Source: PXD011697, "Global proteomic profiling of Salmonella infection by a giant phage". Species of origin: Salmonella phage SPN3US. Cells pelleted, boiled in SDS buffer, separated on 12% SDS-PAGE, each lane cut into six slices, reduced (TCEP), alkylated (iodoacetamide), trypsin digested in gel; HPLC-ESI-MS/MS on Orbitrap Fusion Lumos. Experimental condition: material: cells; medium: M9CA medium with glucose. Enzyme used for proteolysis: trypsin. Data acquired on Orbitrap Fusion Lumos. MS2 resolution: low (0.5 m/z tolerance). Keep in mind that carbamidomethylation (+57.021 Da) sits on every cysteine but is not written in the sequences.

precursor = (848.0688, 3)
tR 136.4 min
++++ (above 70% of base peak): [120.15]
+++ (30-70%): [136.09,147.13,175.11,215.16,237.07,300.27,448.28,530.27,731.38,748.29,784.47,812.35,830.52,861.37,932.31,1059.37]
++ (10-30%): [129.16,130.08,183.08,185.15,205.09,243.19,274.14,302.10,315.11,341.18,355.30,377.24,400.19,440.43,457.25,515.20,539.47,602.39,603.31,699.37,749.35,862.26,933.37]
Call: VHYDTTLN[+0.9840]GGFATTMALNADATEK [leaning, 80%]; VHYDTTLNGGFATTMALNADATEK isolated at M+1 [doubtful, 15%]
Peak labels for the leading candidate: immonium F at 120.15, immonium Y at 136.09, b10 at 1059.37, b2 at 237.07, y1 at 147.13, b14-H2O^2 or y7-NH3 at 731.38, b7-H2O at 812.35, y8 at 861.37, b7 at 830.52, b10^2 at 530.27, y9 at 932.31, y7 at 748.29, y4 at 448.28, b3 at 400.19, y1-NH3 at 130.08, b6-H2O at 699.37, y1-H2O at 129.16, b4 at 515.20, y3 at 377.24